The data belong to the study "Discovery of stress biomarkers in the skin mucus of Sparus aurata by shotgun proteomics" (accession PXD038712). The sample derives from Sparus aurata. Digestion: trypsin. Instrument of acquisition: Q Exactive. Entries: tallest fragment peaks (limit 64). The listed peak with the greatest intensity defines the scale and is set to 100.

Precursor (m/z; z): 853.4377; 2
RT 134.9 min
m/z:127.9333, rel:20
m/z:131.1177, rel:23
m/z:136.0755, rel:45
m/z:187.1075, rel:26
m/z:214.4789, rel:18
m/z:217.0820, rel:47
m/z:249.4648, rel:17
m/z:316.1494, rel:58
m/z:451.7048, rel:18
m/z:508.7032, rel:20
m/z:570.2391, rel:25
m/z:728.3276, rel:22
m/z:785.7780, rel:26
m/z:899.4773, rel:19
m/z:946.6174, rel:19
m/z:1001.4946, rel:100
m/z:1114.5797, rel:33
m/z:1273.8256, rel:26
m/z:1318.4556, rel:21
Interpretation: TDVLYLPEEVDWVK, probability 90%
Modified residues: none | Molecular formula: C80H120N16O25 | Calculated mass: 1704.8611 Da | Explained intensity: 53% | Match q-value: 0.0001 | From protein: Aminopeptidase (ERAP1, A0A671WWW6) | Residues: 581-594 | Organism: Sparus aurata
Fragment matches:
* 1001.4946 = y(8)
* 1114.5797 = y(9) +L
* 217.0820 = b(2) +TD
* 316.1494 = b(3) +V
* 570.2391 = PEEVD internal
* 136.0755 = immonium Y